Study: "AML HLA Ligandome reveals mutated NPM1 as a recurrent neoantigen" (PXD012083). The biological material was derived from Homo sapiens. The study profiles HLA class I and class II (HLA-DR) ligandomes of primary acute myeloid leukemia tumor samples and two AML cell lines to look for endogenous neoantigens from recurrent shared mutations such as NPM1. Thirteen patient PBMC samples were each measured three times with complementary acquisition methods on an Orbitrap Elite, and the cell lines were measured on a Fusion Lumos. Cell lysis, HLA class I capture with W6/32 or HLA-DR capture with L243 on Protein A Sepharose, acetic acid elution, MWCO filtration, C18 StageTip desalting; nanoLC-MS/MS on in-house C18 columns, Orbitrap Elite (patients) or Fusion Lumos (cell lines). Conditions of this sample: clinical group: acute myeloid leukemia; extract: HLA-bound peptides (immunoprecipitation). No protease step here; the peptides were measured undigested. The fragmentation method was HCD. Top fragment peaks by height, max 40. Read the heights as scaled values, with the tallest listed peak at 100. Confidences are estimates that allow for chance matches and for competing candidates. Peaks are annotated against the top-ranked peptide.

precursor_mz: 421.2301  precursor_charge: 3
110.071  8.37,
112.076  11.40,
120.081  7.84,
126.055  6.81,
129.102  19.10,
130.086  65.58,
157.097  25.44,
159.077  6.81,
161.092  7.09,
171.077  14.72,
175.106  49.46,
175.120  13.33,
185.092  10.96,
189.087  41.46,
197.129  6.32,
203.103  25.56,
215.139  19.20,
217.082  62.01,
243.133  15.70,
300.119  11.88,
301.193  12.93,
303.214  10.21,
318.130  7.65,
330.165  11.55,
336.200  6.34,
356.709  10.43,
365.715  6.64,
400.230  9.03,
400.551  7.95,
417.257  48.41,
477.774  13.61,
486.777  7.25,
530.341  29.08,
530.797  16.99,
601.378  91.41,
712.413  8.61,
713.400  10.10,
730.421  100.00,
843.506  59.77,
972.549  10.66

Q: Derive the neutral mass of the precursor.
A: 1260.668 Da, obtained as 3 × (m/z − 1.00728).

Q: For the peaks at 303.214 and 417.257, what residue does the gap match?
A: A difference of 114.043 is observed; it matches asparagine (N), residue mass 114.043.

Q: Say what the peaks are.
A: y1 = 175.12, y2 = 303.21, y3 = 417.26, y4 = 530.34, y5 = 601.38, y5²⁺ = 301.19, y6 = 730.42, y6²⁺ = 365.72, y7 = 843.51, y8 = 972.55, y8²⁺ = 486.78, b2 = 203.10, y3-NH3 = 400.23, y6-H2O = 712.41, y6-NH3 = 713.40, y6-H2O²⁺ = 356.71, y8-H2O²⁺ = 477.77, b2-H2O = 185.09, a2 = 175.11, internal TS-CO = 161.09, internal TS-H2O = 171.08, internal TS = 189.09, internal EL-CO = 215.14, internal SE = 217.08, internal EL = 243.13, internal TSE-H2O = 300.12, internal TSE = 318.13, internal SEL = 330.17

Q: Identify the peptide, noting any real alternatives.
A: TTSELEAINKR [secure]

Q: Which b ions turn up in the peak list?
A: b2.

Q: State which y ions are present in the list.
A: y1, y2, y3, y4, y5, y6, y7 and y8.